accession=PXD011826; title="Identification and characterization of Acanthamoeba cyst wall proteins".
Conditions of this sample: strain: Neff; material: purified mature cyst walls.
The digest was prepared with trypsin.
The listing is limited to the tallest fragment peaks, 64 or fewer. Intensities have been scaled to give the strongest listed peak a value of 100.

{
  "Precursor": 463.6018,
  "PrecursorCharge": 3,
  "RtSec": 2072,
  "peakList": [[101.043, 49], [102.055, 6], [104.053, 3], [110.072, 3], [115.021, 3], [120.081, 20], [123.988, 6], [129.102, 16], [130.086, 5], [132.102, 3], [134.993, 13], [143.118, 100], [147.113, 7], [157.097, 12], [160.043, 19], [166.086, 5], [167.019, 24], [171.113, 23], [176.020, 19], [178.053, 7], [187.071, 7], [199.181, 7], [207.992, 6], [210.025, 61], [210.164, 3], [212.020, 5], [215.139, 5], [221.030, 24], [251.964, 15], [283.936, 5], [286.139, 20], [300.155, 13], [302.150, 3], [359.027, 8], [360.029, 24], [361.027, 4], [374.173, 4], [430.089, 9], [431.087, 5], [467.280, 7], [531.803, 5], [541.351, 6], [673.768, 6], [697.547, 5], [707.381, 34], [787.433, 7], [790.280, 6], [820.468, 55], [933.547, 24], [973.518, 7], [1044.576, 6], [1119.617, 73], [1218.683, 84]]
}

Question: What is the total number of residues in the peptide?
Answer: A total of 12 residues.

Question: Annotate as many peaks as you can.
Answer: y1+ = 147.113, y5+ = 707.381, y6+ = 820.468, y7+ = 933.547, y7++ = 467.280, y8++ = 531.803, y9+ = 1119.617, y10+ = 1218.683, b2+ = 171.113, y1-H2O+ = 129.102, y1-NH3+ = 130.086, y8-H2O+ = 1044.576, a2+ = 143.118, int. VG = 157.097, int. GE = 187.071, int. VGE = 286.139, int. GEI = 300.155, immonium E = 102.055, immonium F = 120.081

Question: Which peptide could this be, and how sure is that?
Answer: GIVGEIIQRFEK
Estimated confidence: 0.99

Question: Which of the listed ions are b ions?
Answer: b2.